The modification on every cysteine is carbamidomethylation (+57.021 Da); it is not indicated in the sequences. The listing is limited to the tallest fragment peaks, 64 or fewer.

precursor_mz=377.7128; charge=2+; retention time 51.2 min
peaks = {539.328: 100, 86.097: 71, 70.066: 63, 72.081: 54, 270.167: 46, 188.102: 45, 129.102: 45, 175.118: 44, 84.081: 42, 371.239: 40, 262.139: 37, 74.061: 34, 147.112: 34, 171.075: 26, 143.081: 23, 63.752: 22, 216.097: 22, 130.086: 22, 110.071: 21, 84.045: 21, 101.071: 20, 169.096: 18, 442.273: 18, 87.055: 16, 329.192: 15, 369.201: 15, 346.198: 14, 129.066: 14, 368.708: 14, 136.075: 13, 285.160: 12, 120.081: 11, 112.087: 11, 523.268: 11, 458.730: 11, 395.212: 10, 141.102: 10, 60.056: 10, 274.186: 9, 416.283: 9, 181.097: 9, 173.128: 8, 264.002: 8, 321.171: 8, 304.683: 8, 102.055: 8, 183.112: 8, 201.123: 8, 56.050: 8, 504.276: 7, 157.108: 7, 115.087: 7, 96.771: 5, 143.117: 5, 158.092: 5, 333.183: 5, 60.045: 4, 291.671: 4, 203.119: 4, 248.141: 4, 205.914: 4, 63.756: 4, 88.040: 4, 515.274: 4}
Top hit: NTPAPVR, 98%
Mods: none
Formula: C32H55N11O10
Calculated monoisotopic mass: 753.4133 Da
Explained intensity: 47%
Neutral mass: 753.411 Da
Ion assignments:
- 70.066: imm P
- 72.081: imm V
- 74.061: imm T
- 87.055: a1
- 112.087: imm R-NH3
- 141.102: PA-CO internal
- 157.108: y1-H2O
- 158.092: y1-NH3
- 169.096: PA internal
- 175.118: y1
- 188.102: a2
- 216.097: b2
- 270.167: y5²⁺
- 274.186: y2
- 368.708: precursor-H2O²⁺
- 369.201: precursor-NH3²⁺
- 371.239: y3
- 442.273: y4
- 539.328: y5

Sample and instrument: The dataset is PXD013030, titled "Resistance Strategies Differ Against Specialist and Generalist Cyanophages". Experimental condition: organism: Synechococcus; treatment: cyanophage infection. Enzyme: trypsin. Fragmentation by HCD; spectra measured on Q Exactive.